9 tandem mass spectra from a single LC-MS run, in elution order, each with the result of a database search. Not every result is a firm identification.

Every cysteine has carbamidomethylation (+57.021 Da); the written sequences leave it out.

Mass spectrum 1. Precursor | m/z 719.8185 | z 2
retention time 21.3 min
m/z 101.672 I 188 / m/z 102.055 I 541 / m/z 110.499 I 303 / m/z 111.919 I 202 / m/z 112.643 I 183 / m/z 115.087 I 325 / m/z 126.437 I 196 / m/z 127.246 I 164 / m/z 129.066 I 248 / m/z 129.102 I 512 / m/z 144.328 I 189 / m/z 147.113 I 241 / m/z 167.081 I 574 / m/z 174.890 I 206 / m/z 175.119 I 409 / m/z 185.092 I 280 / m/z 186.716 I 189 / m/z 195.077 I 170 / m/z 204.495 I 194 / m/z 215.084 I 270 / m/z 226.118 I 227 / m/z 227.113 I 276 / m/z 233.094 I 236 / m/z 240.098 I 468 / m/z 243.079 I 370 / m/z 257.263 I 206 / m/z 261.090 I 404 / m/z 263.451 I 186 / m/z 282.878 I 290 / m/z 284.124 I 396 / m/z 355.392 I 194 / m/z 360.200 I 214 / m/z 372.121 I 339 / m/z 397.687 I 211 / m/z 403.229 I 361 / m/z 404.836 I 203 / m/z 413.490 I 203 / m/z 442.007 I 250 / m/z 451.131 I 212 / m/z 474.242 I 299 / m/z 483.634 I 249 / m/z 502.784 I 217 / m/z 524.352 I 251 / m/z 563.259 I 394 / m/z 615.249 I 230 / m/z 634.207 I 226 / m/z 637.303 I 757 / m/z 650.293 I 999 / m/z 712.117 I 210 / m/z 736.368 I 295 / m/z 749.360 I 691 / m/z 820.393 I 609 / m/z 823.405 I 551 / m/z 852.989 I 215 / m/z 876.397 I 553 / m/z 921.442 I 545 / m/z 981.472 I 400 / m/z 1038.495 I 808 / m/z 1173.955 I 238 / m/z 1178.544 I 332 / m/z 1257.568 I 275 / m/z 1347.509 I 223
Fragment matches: 147.113 [y1], 403.229 [y4], 563.259 [y5], 650.293 [y6], 749.360 [y7], 820.393 [y8], 921.442 [y9], 1178.544 [y11], 261.090 [b2], 129.102 [y1-H2O], 243.079 [b2-H2O], 372.121 [b3-H2O], 102.055 [a1], 233.094 [a2]
Peptide candidates: {"EMEQTAVSCGQAK": "confident, 99%"}
Error: -0.3 ppm; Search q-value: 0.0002; Protein: IkappaB kinase (IKBKB, A0A671YHB7)

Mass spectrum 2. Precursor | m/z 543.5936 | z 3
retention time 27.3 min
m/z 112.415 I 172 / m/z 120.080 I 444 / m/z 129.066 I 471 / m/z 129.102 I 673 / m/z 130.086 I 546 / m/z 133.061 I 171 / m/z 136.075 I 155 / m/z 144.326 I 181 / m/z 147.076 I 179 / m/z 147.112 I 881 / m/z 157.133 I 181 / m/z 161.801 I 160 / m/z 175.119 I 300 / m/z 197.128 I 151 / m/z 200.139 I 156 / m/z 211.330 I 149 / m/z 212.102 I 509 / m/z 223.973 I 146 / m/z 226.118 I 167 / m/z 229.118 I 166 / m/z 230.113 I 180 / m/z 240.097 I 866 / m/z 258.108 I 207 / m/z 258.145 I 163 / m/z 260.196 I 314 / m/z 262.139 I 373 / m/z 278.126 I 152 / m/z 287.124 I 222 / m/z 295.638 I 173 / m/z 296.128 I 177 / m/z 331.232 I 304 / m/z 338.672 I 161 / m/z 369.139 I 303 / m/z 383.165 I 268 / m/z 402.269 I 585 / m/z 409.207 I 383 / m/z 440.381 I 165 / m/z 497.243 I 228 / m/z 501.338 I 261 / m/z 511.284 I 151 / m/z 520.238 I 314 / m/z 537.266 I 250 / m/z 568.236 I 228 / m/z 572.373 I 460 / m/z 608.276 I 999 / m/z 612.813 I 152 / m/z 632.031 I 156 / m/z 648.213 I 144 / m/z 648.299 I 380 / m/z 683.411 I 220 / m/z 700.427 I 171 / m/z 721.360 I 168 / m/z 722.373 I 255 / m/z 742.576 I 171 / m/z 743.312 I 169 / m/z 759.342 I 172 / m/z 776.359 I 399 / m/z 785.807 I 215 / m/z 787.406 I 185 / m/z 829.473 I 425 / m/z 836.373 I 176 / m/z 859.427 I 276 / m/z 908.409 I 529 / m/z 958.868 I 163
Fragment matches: 147.112 [y1], 262.139 [y2], 409.207 [y3], 537.266 [y4], 908.409 [y7], 383.165 [b4], 608.276 [b6], 721.360 [b7], 129.102 [y1-H2O], 130.086 [y1-NH3], 520.238 [y4-NH3], 648.299 [y5-NH3], 776.359 [y6-NH3], 295.638 [b6-H2O 2+], 296.128 [b6-NH3 2+], 120.080 [imm. F]
Peptide candidates: {"TSHGPQIDQQQFDK": "confident, 99%"}
Error: -0.0 ppm; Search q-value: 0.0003; Protein: Aldehyde dehydrogenase 1 family, member A3 (ALDH1A3, A0A671V356)
Apparently also in the isolation window: EQEQAVAALK [z=2] - 258.108 [b2], 260.196 [y2], 331.232 [y3], 402.269 [y4], 501.338 [y5], 572.373 [y6], 829.473 [y8]

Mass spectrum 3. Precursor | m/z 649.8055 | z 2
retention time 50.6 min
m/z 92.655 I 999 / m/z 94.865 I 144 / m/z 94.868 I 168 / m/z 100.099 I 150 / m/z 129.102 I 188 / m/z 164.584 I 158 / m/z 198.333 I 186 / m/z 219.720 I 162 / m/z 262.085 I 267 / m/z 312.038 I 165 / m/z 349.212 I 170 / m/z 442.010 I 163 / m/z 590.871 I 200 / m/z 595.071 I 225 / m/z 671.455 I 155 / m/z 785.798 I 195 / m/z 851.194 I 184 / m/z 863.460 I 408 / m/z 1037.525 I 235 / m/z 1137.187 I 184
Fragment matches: 863.460 [y7], 1037.525 [y9], 262.085 [b2]
Peptide candidates: {"CTSSPDYLISR": "possible, 60%"}

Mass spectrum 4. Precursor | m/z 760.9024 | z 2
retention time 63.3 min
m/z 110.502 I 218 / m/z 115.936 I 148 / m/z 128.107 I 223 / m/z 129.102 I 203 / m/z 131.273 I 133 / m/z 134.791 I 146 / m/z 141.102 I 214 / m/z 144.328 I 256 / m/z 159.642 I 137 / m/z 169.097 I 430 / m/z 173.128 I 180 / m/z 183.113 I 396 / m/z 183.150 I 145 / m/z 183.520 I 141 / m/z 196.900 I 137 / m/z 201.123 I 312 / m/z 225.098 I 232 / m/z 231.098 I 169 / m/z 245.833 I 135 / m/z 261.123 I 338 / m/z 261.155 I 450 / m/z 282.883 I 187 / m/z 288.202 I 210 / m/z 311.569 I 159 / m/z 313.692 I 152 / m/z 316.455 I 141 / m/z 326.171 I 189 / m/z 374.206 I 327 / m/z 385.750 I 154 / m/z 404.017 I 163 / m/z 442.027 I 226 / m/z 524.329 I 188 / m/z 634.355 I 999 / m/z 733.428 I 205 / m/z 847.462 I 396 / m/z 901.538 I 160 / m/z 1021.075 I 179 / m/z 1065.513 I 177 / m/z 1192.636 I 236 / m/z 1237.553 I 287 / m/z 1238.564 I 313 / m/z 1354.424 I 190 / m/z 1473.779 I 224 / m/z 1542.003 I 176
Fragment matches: 261.155 [y2], 634.355 [y5], 733.428 [y6], 847.462 [y7], 201.123 [b2], 129.102 [y1-H2O], 183.113 [b2-H2O], 173.128 [a2], 374.206 [internal PYL]
Peptide candidates: {"VTEGTSVNVPYLNK": "likely, 80%", "VTEGTSVNVPYINK": "unlikely, 10%"}
These differ only by I and L, which have the same mass.

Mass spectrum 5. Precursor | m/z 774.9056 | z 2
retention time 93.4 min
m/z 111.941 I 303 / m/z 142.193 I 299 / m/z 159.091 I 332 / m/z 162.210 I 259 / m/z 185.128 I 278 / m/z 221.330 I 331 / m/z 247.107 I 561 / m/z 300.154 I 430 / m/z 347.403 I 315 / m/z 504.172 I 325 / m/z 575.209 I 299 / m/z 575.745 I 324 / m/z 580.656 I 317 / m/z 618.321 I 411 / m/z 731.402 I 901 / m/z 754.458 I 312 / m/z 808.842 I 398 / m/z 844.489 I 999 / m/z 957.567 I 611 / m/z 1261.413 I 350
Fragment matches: 618.321 [y5], 731.402 [y6], 844.489 [y7], 957.567 [y8], 504.172 [b4-NH3], 575.209 [b5-NH3], 185.128 [internal AL], 300.154 [internal DAL]
Peptide candidates: {"QYNDALLINDTLR": "probable, 90%"}
Error: +1.5 ppm; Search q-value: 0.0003; Protein: RNA helicase (DHX58, A0A671XPU7)

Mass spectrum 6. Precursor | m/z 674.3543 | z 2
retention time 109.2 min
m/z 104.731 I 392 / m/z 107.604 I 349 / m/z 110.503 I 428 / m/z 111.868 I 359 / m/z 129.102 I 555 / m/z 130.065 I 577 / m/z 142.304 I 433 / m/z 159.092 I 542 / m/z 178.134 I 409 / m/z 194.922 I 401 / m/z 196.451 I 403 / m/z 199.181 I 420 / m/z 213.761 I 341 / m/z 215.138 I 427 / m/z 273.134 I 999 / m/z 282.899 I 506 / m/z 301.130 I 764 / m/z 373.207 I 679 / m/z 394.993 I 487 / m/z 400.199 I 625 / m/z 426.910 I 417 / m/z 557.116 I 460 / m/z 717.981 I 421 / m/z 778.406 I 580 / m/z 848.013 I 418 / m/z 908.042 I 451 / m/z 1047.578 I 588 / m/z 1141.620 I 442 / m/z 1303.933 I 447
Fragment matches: 778.406 [y7], 1047.578 [y10], 301.130 [b2], 400.199 [b3], 129.102 [y1-H2O], 273.134 [a2], 159.092 [imm. W]
Peptide candidates: {"NWVAVGLFEQGK": "probable, 90%"}
Error: -3.1 ppm; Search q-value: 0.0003; Protein: Echotoxin-2-like (LOC115571285, A0A671XIL3)

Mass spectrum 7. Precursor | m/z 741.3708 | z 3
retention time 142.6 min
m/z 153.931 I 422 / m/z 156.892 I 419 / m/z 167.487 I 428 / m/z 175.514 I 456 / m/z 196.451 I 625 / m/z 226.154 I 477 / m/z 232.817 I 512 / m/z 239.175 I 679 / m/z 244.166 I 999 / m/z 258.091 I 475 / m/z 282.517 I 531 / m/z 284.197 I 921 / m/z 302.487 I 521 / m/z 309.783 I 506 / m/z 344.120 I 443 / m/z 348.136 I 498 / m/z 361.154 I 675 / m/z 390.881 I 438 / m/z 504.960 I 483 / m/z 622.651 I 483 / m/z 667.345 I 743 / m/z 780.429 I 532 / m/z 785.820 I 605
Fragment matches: 244.166 [y2], 667.345 [y5], 780.429 [y6], 284.197 [b3], 226.154 [y2-H2O], 361.154 [internal LSC]
Peptide candidates: {"GLLLSCIADQNPCIFFEPK": "possible, 60%"}

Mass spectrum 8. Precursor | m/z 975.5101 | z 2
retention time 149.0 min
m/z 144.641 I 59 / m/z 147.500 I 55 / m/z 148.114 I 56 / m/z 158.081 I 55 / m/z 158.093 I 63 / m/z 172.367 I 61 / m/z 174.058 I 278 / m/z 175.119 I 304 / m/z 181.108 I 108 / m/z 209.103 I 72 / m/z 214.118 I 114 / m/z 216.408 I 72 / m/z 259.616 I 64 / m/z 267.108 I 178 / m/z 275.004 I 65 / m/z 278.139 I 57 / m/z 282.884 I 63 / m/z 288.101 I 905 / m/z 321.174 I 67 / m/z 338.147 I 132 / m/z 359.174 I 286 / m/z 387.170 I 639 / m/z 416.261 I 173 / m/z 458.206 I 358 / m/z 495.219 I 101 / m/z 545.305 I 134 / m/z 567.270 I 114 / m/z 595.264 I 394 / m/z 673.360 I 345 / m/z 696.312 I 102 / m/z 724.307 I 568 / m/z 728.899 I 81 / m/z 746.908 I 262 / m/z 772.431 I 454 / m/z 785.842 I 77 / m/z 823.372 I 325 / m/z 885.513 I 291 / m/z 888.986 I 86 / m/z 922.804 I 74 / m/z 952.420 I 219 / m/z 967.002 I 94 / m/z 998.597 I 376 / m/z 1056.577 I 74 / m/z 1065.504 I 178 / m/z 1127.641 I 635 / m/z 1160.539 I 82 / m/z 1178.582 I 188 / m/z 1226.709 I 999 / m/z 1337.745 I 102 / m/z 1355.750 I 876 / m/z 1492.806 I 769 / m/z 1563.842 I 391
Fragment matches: 175.119 [y1], 416.261 [y3], 545.305 [y4], 673.360 [y5], 772.431 [y6], 885.513 [y7], 998.597 [y8], 1127.641 [y9], 1226.709 [y10], 1355.750 [y11], 1492.806 [y12], 746.908 [y12 2+], 1563.842 [y13], 888.986 [y15 2+], 174.058 [b1], 288.101 [b2], 387.170 [b3], 458.206 [b4], 595.264 [b5], 724.307 [b6], 823.372 [b7], 952.420 [b8], 1065.504 [b9], 1178.582 [b10], 158.093 [y1-NH3], 1337.745 [y11-H2O], 359.174 [a3], 567.270 [a5], 696.312 [a6], 967.002 [p-NH3 2+], 181.108 [internal AH-CO], 209.103 [internal AH], 214.118 [internal NV], 267.108 [internal HE], 338.147 [internal AHE], 495.219 [internal HEVE]
Peptide candidates: {"[+42.0106]-MNVAHEVELLVQEIQR": "confident, 99%"}
Error: +0.8 ppm; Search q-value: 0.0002; Protein: Costars family protein ABRACL (ABRACL, A0A671VU70)

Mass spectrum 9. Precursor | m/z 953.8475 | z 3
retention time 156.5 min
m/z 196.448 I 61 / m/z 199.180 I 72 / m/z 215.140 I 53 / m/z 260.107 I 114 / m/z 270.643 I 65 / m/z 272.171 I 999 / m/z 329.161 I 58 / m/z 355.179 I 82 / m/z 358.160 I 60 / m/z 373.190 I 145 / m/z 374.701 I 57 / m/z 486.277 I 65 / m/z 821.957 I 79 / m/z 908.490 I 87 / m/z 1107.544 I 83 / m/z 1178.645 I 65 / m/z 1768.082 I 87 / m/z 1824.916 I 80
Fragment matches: 272.171 [y2], 908.490 [y8], 1178.645 [y11], 260.107 [b2], 373.190 [b3], 486.277 [b4], 355.179 [b3-H2O], 358.160 [internal LED]
Peptide candidates: {"QMLLLEDIADLLLEAQAATGHIIDPR": "possible, 60%"}

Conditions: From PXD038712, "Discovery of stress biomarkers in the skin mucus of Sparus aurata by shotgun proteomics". Organism: Sparus aurata. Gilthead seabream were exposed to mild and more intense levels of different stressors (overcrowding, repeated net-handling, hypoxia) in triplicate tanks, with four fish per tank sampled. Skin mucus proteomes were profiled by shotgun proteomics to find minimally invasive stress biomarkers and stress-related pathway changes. Sample details: material: skin mucus; treatment: hypoxia. Protein digestion was performed with trypsin. Data were collected on Q Exactive.